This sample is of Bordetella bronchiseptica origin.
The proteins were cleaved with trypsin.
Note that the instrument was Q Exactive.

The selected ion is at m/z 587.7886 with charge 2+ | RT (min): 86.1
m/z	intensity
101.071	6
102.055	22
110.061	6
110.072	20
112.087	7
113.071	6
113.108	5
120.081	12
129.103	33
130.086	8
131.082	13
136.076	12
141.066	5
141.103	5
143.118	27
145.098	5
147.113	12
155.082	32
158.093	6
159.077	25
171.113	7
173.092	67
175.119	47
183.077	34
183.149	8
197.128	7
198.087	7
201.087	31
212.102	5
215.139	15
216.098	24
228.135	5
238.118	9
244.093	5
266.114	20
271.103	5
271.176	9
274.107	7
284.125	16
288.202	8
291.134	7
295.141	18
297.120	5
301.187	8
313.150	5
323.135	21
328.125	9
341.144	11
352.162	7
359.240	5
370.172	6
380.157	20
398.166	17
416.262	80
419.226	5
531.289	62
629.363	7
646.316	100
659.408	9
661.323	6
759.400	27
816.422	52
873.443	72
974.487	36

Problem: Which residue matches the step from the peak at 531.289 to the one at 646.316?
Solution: The separation is 115.027, consistent with aspartate (D) at residue mass 115.027.

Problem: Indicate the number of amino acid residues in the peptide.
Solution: The peptide has 12 residues.

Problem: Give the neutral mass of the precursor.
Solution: Multiplying (m/z − 1.00728) by 2 gives a neutral mass of 1173.563 Da.

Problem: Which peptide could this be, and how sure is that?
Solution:
1. EATGGLDDGALR	confident

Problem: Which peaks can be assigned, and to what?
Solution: 102.055 [a1], 112.087 [R-17 immonium], 131.082 [internal TG-28], 141.066 [internal TG-18], 143.118 [internal GL-28], 158.093 [y1-17], 159.077 [internal TG], 171.113 [internal GL], 173.092 [a2], 175.119 [y1], 183.077 [b2-18], 198.087 [internal TGG-18], 201.087 [b2], 216.098 [internal TGG], 228.135 [internal GGL], 244.093 [internal DGA], 271.176 [y2-17], 284.125 [b3-18], 288.202 [y2], 341.144 [b4-18], 359.240 [y3], 398.166 [b5-18], 416.262 [y4], 531.289 [y5], 646.316 [y6], 759.400 [y7], 816.422 [y8], 873.443 [y9], 974.487 [y10]

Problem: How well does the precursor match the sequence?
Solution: Taking 587.7886 as the calculated m/z, the error equals +0.1 ppm.

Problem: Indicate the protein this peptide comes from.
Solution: Protein tex (tex, A0ABR4RHD6), residues 65 to 76.

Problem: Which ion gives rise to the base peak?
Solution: m/z 646.316 is due to y6, that is, the last 6 residues (DDGALR), charge 1+.

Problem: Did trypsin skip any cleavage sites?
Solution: Zero missed sites.